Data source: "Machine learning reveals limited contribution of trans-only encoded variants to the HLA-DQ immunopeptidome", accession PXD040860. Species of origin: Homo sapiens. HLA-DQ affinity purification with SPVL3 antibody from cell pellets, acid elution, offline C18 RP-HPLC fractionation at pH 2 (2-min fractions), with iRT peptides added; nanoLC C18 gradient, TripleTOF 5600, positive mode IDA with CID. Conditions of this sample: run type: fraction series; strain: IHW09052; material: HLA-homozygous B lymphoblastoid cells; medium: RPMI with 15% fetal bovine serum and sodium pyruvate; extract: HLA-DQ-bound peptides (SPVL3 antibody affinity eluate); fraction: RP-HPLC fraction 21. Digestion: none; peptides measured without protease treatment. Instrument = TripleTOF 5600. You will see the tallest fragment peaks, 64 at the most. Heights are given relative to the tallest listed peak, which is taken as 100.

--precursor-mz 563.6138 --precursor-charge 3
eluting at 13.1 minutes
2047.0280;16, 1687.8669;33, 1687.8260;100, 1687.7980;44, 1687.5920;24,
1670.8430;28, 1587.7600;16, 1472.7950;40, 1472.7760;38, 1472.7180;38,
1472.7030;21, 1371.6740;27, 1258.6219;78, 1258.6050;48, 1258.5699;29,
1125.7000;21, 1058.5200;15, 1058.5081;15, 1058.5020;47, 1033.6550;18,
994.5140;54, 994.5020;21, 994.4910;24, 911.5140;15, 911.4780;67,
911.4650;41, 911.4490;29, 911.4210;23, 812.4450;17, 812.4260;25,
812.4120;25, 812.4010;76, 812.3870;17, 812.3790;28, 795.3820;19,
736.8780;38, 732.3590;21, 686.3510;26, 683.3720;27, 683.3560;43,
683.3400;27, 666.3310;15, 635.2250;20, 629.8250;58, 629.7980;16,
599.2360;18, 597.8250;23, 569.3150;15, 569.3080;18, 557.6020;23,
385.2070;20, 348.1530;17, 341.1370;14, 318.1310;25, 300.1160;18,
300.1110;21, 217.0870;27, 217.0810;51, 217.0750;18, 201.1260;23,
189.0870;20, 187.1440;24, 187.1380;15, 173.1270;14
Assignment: TDTITVM(ox)VENSHGLR, secure, 99%
Chemical formula: C69H117N21O26S | Precursor mass error: -0.2 ppm | Share of listed intensity explained: 31% | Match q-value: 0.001
Peak annotations:
569.3150: y5
683.3560: y6
812.4010: y7
911.4650: y8
1058.5020: y9
1258.6219: y11
686.3510: y12^2
736.8780: y13^2
1587.7600: y14
217.0810: b2
318.1310: b3
666.3310: y6-NH3
795.3820: y7-NH3
994.5020: y9-CH4SO
300.1160: b3-H2O
189.0870: a2
557.6020: prec-H2O^3